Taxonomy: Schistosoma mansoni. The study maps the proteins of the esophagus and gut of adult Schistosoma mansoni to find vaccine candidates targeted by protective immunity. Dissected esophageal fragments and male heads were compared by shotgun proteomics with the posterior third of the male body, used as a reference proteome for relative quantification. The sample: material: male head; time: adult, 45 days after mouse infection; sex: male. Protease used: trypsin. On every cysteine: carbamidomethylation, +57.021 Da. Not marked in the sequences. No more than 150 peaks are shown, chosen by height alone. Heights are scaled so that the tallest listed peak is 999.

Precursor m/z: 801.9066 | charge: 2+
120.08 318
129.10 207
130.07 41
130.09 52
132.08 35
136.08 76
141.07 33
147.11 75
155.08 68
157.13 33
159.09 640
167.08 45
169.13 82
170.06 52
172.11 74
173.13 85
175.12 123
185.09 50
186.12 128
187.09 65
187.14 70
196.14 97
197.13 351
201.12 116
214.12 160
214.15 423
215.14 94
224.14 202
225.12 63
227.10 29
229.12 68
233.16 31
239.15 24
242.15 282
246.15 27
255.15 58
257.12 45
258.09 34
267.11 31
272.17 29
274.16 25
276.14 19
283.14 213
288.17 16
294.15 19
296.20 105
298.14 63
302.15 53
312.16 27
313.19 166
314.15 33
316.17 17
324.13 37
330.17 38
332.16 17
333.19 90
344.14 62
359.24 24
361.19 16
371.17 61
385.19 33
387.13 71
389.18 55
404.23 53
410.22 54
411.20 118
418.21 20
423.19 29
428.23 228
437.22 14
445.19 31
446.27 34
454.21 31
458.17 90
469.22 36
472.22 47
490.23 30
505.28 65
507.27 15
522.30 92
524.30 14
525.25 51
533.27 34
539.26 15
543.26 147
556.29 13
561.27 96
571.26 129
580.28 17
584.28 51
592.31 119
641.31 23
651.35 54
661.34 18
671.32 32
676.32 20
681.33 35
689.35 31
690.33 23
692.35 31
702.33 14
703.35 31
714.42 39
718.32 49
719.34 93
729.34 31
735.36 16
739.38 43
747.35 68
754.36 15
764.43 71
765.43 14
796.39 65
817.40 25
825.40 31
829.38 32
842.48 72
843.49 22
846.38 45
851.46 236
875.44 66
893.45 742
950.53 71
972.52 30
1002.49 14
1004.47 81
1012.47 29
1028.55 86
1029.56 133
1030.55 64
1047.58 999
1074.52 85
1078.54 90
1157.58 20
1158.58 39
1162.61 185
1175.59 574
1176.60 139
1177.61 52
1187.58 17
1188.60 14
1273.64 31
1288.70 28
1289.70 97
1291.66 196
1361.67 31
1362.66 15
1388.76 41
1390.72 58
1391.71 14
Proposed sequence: QLWPGQPGFSTAWK [high]
Modifications: none
Formula: C77H107N19O19
Matched intensity: 41%
Cleavages seen: 11 of 13
Precursor neutral mass: 1601.799 Da
Assigned peaks: 120.08 is imm. F | 129.10 is y1-H2O | 130.09 is y1-NH3 | 147.11 is y1 | 159.09 is imm. W | 214.15 is a2 | 224.14 is b2-H2O | 225.12 is b2-NH3 | 242.15 is b2 | 283.14 is internal-PGQ | 316.17 is y2-NH3 | 333.19 is y2 | 389.18 is internal-PGFS | 404.23 is y3 | 410.22 is b3-H2O | 411.20 is b3-NH3 | 428.23 is b3 | 469.22 is internal-WPGQ | 490.23 is internal-PGFST | 505.28 is y4 | 507.27 is b4-H2O | 561.27 is internal-PGFSTA | 584.28 is internal-PGQPGF | 592.31 is y5 | 681.33 is y12++ | 692.35 is b6-H2O | 739.38 is y6 | 796.39 is y7 | 875.44 is y8-H2O | 893.45 is y8 | 1004.47 is y9-NH3 | 1078.54 is y10 | 1157.58 is y11-H2O | 1175.59 is y11 | 1361.67 is y12 | 1362.66 is y12 13C